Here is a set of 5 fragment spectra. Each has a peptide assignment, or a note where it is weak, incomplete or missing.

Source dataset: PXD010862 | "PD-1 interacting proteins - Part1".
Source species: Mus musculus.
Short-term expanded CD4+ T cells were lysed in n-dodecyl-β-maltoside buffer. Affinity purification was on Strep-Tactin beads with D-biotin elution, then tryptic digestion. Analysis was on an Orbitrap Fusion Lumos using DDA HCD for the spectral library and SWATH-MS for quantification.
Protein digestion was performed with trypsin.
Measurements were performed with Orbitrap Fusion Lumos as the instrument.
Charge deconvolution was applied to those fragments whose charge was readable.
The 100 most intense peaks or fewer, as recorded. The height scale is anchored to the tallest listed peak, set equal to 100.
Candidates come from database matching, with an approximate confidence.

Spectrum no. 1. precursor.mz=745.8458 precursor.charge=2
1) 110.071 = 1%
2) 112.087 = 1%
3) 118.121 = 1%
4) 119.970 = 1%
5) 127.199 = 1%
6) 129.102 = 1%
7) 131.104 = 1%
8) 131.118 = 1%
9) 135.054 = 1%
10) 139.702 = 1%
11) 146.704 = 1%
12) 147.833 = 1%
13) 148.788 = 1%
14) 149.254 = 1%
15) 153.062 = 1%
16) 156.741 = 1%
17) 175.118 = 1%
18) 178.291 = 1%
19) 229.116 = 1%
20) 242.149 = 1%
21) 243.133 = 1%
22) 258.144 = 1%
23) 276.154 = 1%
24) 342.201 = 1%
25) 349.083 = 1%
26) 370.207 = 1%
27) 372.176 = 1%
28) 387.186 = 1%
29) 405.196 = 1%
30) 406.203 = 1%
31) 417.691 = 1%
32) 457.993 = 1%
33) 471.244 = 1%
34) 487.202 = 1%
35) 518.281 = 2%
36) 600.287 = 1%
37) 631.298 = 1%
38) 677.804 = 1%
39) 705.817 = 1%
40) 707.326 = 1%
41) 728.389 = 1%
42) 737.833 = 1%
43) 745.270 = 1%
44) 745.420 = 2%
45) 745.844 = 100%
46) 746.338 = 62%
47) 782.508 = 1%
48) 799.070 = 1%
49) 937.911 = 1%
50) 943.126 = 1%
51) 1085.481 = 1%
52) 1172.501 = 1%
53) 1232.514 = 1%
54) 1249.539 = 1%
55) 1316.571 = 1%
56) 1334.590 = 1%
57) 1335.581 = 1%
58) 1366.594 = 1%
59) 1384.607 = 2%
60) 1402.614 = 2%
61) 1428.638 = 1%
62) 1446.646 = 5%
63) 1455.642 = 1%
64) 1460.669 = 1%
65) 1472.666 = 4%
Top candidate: LQQYTQATESSGR, carrying a sodium ion in place of a proton (+21.982 Da) at an undetermined site (confidence 0.30)
Neutral mass: 1489.677 Da
Annotation: 175.118 y1, 406.203 y4, 1249.539 y11, 242.149 b2, 370.207 b3, 1085.481 b9, 1316.571 b12, 1232.514 y11-NH3, 745.844 parent++, 112.087 Imm-R-NH3

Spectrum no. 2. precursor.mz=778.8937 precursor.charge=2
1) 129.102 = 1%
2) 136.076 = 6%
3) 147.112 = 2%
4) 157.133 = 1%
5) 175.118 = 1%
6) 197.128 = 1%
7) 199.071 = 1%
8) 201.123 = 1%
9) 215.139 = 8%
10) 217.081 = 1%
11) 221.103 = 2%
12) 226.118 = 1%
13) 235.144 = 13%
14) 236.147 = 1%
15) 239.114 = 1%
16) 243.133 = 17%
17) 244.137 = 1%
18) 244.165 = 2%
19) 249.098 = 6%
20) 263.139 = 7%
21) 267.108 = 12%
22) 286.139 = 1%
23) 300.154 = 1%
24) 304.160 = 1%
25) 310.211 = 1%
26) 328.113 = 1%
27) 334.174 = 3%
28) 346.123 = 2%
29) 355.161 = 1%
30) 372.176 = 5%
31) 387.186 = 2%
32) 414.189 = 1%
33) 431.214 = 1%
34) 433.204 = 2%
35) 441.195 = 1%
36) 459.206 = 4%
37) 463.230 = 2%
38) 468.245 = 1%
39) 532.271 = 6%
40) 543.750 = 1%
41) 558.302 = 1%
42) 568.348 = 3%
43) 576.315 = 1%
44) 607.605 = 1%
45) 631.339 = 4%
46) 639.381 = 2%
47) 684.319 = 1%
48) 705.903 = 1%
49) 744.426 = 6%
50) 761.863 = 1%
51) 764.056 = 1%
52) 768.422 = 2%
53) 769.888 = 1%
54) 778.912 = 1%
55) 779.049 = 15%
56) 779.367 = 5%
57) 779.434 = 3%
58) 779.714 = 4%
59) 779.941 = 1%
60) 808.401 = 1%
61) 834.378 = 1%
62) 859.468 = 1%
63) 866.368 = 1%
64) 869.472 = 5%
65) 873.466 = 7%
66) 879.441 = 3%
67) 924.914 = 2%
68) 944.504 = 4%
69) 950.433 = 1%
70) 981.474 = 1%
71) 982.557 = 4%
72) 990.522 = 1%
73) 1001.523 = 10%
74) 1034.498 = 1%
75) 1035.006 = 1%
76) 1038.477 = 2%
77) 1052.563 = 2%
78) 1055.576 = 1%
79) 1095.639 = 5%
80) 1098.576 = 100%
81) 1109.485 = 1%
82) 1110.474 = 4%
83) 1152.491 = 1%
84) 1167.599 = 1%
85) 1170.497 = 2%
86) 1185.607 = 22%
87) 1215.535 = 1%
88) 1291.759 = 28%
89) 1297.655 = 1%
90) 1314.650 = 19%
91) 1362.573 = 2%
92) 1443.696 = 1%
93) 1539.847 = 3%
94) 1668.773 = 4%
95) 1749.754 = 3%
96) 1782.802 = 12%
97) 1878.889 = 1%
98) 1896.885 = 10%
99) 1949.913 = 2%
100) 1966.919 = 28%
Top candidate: IEESPGAELVVT[Formyl]ER (confidence 0.85)
Mods: formylation on T12; Molecular formula: C66H109N17O26; Explained intensity: 49%; Taxon: Mus musculus; Neutral mass: 1555.773 Da; Stretches of unproven order: none
Annotation: 175.118 y1, 304.160 y2, 433.204 y3, 532.271 y4, 631.339 y5, 744.426 y6, 873.466 y7, 944.504 y8, 1001.523 y9, 1098.576 y10, 1185.607 y11, 1314.650 y12, 1443.696 y13, 243.133 b2, 372.176 b3, 459.206 b4, 684.319 b7, 1167.599 y11-H2O, 441.195 b4-H2O, 215.139 a2, 431.214 a4, 769.888 parent-H2O++, 199.071 ES-H2O internal, 217.081 ES internal, 226.118 PGA internal, 328.113 EES-H2O internal, 346.123 EES internal, 355.161 PGAE internal, 468.245 PGAEL internal, 244.137 b2 M+1

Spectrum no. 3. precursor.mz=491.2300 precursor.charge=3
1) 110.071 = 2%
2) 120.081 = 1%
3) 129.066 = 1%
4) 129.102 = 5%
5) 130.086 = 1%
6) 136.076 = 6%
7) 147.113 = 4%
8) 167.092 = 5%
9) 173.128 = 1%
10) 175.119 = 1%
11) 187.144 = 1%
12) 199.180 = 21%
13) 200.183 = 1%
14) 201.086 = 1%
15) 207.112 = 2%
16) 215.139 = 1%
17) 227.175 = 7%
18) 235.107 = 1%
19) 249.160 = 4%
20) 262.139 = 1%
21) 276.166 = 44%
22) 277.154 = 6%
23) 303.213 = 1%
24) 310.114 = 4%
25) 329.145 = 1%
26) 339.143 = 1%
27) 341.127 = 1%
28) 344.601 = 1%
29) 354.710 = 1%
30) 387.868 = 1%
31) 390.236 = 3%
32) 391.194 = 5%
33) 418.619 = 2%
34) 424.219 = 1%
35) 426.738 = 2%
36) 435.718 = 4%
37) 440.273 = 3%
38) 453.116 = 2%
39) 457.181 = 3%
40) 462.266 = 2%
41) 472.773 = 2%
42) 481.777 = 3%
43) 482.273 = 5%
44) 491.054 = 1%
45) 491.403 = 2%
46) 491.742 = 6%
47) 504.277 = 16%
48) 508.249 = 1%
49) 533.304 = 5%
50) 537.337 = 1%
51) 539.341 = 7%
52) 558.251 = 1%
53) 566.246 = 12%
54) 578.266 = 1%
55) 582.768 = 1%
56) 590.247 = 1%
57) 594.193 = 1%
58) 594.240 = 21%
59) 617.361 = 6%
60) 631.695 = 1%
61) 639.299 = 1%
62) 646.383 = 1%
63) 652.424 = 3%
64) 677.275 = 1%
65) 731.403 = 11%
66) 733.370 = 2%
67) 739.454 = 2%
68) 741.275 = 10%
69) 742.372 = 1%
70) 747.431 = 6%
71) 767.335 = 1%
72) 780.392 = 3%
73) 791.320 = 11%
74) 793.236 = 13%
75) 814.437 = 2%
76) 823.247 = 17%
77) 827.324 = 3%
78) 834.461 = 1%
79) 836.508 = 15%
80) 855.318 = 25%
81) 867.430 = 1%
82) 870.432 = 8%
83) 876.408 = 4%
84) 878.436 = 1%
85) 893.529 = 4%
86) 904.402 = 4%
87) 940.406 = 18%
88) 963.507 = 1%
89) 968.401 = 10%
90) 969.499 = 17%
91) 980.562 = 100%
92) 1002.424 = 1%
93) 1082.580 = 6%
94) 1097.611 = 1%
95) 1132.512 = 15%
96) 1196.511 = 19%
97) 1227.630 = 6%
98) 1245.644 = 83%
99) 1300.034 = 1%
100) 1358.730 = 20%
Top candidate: [Carbamidomethyl]-HDFHM[Oxidation]NILDTR (confidence 0.55); alternatively H[Carbamidomethyl]DFHM[Oxidation]NILDTR (confidence 0.35)
Taxon: Mus musculus; Neutral mass: 1470.668 Da
Annotation, assuming the first: 175.119 y1, 276.166 y2, 391.194 y3, 504.277 y4, 617.361 y5, 731.403 y6, 878.436 y7, 508.249 y8++, 639.299 y10++, 310.114 b2, 457.181 b3, 594.240 b4, 741.275 b5, 855.318 b6, 968.401 b7, 1196.511 b9, 814.437 y7-CH4SO, 677.275 b5-CH4SO, 791.320 b6-CH4SO, 904.402 b7-CH4SO, 1132.512 b9-CH4SO, 590.247 b9-NH3++, 167.092 a1, 566.246 a4, 827.324 a6, 940.406 a7, 110.071 Imm-H, 120.081 Imm-F

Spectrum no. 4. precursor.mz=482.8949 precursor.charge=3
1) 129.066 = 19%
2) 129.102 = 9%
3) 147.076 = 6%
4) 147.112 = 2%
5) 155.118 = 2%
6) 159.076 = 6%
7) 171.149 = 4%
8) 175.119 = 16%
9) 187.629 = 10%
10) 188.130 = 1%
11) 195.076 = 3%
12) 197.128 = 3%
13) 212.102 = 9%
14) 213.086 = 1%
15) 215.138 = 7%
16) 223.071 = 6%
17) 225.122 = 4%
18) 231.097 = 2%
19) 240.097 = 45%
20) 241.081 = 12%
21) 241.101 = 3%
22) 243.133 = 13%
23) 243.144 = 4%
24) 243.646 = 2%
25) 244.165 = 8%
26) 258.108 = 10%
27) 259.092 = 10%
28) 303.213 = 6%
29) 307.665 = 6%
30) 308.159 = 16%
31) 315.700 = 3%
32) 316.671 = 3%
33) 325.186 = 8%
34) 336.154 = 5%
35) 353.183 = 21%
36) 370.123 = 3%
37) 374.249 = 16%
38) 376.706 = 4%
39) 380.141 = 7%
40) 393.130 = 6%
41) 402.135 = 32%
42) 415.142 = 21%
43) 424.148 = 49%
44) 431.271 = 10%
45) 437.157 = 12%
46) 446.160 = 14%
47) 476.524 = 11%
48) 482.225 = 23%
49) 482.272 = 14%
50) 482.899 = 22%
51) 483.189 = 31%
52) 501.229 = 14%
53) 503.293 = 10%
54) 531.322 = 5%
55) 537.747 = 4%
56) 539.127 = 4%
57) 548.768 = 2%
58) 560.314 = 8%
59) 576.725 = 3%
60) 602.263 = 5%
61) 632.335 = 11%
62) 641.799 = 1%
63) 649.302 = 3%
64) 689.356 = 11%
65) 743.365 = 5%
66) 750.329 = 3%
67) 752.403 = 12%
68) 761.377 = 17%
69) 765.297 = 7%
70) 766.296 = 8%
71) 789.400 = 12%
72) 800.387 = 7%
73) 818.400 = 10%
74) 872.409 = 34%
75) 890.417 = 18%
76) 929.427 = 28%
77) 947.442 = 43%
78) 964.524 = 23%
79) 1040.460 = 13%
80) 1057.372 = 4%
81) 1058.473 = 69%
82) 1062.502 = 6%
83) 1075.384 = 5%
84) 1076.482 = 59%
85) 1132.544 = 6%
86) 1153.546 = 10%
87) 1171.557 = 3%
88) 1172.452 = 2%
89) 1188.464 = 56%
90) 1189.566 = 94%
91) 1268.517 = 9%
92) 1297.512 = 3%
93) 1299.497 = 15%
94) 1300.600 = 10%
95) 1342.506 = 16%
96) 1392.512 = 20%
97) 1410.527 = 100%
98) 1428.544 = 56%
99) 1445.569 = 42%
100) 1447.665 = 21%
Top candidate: EQLE[Carbamidomethyl]EEEEAKR (confidence 0.35); alternatively EQLEE[Carbamidomethyl]EEEAKR (confidence 0.30); alternatively EQLEEE[Carbamidomethyl]EEAKR (confidence 0.10)
Neutral mass: 1445.663 Da
Annotation, assuming the first: 175.119 y1, 303.213 y2, 374.249 y3, 187.629 y3++, 503.293 y4, 632.335 y5, 316.671 y5++, 761.377 y6, 890.417 y7, 1076.482 y8, 1189.566 y9, 258.108 b2, 243.144 y4-H2O++, 307.665 y5-H2O++, 308.159 y5-NH3++, 743.365 y6-H2O, 872.409 y7-H2O, 1058.473 y8-H2O, 1171.557 y9-H2O, 1300.600 y10-NH3, 240.097 b2-H2O, 241.081 b2-NH3, 353.183 b3-H2O, 188.130 y3++ M+1, 241.101 b2-H2O M+1, 243.646 y4-H2O++ M+1

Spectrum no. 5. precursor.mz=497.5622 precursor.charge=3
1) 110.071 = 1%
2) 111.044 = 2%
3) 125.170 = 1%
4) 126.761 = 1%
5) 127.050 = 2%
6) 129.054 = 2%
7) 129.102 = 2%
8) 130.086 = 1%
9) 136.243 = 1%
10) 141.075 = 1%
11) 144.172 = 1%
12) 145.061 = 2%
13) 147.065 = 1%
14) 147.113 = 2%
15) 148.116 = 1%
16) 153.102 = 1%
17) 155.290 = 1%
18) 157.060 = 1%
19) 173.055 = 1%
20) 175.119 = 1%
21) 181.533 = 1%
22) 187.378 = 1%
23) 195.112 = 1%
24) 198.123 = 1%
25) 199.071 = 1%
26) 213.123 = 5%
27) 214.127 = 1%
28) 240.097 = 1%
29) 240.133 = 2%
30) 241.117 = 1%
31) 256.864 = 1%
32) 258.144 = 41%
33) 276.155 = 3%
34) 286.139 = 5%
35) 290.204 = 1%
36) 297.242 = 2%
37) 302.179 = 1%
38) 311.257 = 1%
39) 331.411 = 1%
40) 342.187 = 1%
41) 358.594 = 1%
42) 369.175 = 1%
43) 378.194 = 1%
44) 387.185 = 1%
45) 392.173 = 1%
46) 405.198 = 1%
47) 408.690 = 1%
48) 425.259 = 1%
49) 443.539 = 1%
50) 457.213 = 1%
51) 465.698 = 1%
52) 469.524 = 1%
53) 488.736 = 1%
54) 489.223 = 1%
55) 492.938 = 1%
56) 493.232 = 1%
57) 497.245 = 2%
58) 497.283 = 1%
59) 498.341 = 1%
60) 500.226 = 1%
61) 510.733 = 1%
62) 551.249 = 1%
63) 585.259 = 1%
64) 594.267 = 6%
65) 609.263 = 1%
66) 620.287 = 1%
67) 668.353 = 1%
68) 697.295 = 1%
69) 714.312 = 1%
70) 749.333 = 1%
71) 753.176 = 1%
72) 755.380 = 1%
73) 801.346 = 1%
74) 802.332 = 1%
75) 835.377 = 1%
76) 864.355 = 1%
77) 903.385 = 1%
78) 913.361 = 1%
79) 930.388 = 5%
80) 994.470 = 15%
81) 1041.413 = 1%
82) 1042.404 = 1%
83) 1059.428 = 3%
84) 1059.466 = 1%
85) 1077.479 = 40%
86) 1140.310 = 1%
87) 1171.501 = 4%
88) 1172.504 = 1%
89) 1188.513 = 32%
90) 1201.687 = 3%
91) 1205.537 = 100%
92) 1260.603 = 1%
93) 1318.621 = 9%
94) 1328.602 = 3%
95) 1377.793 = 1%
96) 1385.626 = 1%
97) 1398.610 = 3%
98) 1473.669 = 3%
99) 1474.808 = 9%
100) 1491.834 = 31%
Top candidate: [Carbamidomethyl]-DLQGRDEQSEEK (confidence 0.30); alternatively D[Carbamidomethyl]LQGRDEQSEEK (confidence 0.10)
Neutral mass: 1489.665 Da
Annotation, assuming the first: 147.113 y1, 276.155 y2, 405.198 y3, 620.287 y5, 749.333 y6, 864.355 y7, 510.733 y8++, 1077.479 y9, 1205.537 y10, 1318.621 y11, 173.055 b1, 286.139 b2, 500.226 b8++, 129.102 y1-H2O, 130.086 y1-NH3, 387.185 y3-H2O, 1059.466 y9-H2O, 1188.513 y10-NH3, 594.267 y10-H2O++, 145.061 a1, 258.144 a2, 342.187 QGR internal, 457.213 QGRD internal, 148.116 y1 M+1